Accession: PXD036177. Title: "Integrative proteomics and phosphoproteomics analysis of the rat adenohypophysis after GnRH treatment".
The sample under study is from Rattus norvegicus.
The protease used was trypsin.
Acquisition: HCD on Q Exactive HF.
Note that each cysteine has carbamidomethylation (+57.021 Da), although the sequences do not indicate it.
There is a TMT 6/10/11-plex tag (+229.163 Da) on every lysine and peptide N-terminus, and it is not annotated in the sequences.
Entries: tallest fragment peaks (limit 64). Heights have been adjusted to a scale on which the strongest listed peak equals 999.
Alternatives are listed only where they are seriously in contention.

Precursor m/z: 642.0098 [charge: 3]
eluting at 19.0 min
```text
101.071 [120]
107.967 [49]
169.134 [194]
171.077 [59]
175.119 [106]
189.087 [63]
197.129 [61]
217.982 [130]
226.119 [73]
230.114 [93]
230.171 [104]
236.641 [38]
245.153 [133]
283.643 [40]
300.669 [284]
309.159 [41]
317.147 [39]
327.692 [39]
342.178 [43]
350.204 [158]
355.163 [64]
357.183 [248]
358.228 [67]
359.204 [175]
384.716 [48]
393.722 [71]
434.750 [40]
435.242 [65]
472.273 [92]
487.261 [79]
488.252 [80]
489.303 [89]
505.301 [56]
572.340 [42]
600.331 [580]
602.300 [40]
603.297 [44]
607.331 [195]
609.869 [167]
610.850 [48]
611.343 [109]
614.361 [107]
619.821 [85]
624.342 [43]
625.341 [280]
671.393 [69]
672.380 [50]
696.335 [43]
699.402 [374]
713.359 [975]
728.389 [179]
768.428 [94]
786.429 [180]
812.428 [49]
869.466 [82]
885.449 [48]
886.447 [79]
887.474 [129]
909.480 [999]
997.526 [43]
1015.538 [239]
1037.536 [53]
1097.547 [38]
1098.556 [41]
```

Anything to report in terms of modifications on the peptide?
No, nothing to report.

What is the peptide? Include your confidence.
QNQVSTQPVPQEPSR
Certainty: confident
Runners-up: n/a

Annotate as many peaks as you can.
101.071 = Imm-Q, 169.134 = PV-28 internal, 171.077 = ST-18 internal, 175.119 = y1, 189.087 = ST internal, 197.129 = PV internal, 226.119 = QP internal, 230.114 = TQ internal, 230.171 = tag ion, 317.147 = STQ internal, 342.178 = y3-17, 355.163 = PQE internal, 357.183 = y6^2, 358.228 = b1, 359.204 = y3, 472.273 = b2, 488.252 = y4, 572.340 = a3, 600.331 = b3, 696.335 = y6-17, 699.402 = b4, 713.359 = y6, 768.428 = b5-18, 786.429 = b5, 812.428 = y7, 869.466 = b6-18, 887.474 = b6, 909.480 = y8, 997.526 = b7-18, 1015.538 = b7, 1037.536 = y9

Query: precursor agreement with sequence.
The computed m/z is 642.0077; the error is therefore +3.3 ppm.